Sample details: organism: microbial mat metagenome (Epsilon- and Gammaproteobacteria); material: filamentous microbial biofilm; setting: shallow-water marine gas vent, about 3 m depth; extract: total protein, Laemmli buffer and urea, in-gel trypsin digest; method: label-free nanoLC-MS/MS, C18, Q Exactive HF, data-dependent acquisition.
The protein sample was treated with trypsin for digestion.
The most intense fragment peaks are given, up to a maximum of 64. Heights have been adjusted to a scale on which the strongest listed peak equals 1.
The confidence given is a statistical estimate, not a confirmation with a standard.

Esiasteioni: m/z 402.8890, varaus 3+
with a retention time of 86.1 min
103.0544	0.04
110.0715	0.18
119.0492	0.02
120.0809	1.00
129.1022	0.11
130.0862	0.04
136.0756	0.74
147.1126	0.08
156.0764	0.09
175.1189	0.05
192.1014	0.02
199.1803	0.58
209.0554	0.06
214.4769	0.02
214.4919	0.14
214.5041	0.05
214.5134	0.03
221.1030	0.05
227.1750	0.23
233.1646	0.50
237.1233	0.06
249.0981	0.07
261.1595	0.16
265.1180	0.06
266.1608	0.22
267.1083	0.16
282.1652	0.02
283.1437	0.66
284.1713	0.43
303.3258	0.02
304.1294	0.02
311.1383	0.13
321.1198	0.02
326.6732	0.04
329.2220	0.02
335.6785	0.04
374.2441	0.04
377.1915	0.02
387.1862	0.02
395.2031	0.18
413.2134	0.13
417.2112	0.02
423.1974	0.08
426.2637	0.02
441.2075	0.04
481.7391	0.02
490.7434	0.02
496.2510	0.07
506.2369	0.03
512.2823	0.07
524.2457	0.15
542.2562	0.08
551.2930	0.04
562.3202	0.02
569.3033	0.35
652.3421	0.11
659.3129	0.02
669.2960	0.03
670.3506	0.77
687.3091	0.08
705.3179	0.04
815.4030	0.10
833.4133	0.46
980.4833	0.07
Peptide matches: {"ILFYTGVEHK": "near certain"}
Mods: none
Theoretical neutral mass: 1205.6445 Da
Mass error: +0.6 ppm
Precursor neutral mass: 1205.645 Da
Fragment ions: 110.0715 -> immonium H | 120.0809 -> immonium F | 129.1022 -> y1-18 | 130.0862 -> y1-17 | 136.0756 -> immonium Y | 147.1126 -> y1 | 199.1803 -> a2 | 227.1750 -> b2 | 233.1646 -> int(LF-28) | 237.1233 -> int(YT-28) | 249.0981 -> int(EH-18) | 261.1595 -> int(LF) | 265.1180 -> int(YT) | 266.1608 -> y2-18 | 267.1083 -> int(EH) | 283.1437 -> int(FY-28) | 284.1713 -> y2 | 311.1383 -> int(FY) | 326.6732 -> y6-18^2 | 335.6785 -> y6^2 | 374.2441 -> b3 | 387.1862 -> int(TGVE) | 395.2031 -> y3-18 | 413.2134 -> y3 | 417.2112 -> y7^2 | 423.1974 -> int(GVEH) | 481.7391 -> y8-18^2 | 490.7434 -> y8^2 | 512.2823 -> y4 | 551.2930 -> y5-18 | 569.3033 -> y5 | 652.3421 -> y6-18 | 670.3506 -> y6 | 815.4030 -> y7-18 | 833.4133 -> y7 | 980.4833 -> y8